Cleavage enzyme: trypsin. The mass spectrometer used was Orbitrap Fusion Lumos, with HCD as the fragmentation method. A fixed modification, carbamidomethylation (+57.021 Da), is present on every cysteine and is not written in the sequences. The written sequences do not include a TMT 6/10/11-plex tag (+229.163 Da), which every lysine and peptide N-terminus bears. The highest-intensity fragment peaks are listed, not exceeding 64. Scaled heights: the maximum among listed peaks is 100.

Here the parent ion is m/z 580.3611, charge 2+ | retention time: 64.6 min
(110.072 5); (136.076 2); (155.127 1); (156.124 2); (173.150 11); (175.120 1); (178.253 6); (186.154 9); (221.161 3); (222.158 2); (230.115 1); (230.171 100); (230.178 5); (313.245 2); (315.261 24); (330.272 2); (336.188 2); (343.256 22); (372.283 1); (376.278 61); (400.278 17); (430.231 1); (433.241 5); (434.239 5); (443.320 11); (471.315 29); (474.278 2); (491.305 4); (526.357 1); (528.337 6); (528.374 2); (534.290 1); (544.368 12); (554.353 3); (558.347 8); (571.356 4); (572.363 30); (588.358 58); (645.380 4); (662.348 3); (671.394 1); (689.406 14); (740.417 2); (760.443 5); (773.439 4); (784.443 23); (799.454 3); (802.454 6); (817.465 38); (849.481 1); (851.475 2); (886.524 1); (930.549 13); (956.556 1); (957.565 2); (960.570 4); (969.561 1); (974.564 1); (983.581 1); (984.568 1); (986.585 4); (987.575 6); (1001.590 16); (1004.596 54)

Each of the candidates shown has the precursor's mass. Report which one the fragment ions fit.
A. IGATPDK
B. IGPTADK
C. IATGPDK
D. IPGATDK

(A)

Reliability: 0.99
Fragment assignments:
m/z 230.12: int(GAT)
m/z 230.17: tag ion
m/z 315.26: a1+
m/z 343.26: b1+
m/z 372.28: a2+
m/z 376.28: y1+
m/z 400.28: b2+
m/z 443.32: a3+
m/z 471.32: b3+
m/z 474.28: y2-NH3+
m/z 491.31: y2+
m/z 544.37: a4+
m/z 554.35: b4-H2O+
m/z 571.36: precursor-H2O++
m/z 572.36: b4+
m/z 588.36: y3+
m/z 671.39: y4-H2O+
m/z 689.41: y4+
m/z 760.44: y5+
m/z 784.44: b6+
m/z 799.45: y6-H2O+
m/z 817.47: y6+